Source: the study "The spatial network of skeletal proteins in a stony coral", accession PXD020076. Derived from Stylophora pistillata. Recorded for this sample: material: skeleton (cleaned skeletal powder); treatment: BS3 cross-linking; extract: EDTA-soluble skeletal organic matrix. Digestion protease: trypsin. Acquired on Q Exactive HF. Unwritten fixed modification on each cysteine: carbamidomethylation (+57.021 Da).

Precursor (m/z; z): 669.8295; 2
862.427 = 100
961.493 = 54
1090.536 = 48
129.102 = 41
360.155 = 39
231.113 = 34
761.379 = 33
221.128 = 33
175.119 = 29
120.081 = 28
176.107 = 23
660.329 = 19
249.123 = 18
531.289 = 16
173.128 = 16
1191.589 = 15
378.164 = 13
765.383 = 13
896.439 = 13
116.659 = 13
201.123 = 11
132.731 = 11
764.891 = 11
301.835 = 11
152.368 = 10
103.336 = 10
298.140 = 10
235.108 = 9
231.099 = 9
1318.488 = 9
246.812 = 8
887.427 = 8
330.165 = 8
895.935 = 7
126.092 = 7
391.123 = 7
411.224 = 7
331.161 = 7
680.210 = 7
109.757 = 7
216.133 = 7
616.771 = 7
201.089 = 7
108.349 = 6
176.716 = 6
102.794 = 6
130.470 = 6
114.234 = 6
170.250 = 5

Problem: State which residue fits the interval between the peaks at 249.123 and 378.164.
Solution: A residue mass of 129.043, that of glutamate (E), matches the observed gap of 129.041.

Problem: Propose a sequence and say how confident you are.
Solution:
1) FTEVTTEQLDR, 0.99

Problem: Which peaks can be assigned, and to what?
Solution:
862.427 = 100 y7
961.493 = 54 y8
1090.536 = 48 y9
129.102 = 41 none
360.155 = 39 b3-H2O
231.113 = 34 b2-H2O
761.379 = 33 y6
221.128 = 33 a2
175.119 = 29 y1
120.081 = 28 imm F
176.107 = 23 none
660.329 = 19 y5
249.123 = 18 b2
531.289 = 16 y4
173.128 = 16 internal VT-CO
1191.589 = 15 y10
378.164 = 13 b3
765.383 = 13 none
896.439 = 13 none
116.659 = 13 none
201.123 = 11 internal VT
132.731 = 11 none
764.891 = 11 none
301.835 = 11 none
152.368 = 10 none
103.336 = 10 none
298.140 = 10 none
235.108 = 9 none
231.099 = 9 internal TE
1318.488 = 9 none
246.812 = 8 none
887.427 = 8 none
330.165 = 8 internal TEV
895.935 = 7 none
126.092 = 7 none
391.123 = 7 none
411.224 = 7 none
331.161 = 7 none
680.210 = 7 none
109.757 = 7 none
216.133 = 7 none
616.771 = 7 none
201.089 = 7 none
108.349 = 6 none
176.716 = 6 none
102.794 = 6 none
130.470 = 6 none
114.234 = 6 none
170.250 = 5 none

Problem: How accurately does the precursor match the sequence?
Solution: Expected m/z 669.8304; deviation -1.4 ppm.

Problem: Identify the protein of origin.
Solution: Golgin subfamily A member 6-like protein 22 (AWC38_SpisGene11543, A0A2B4S5M1), residues 644 to 654.

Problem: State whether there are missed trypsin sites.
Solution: Count: 0.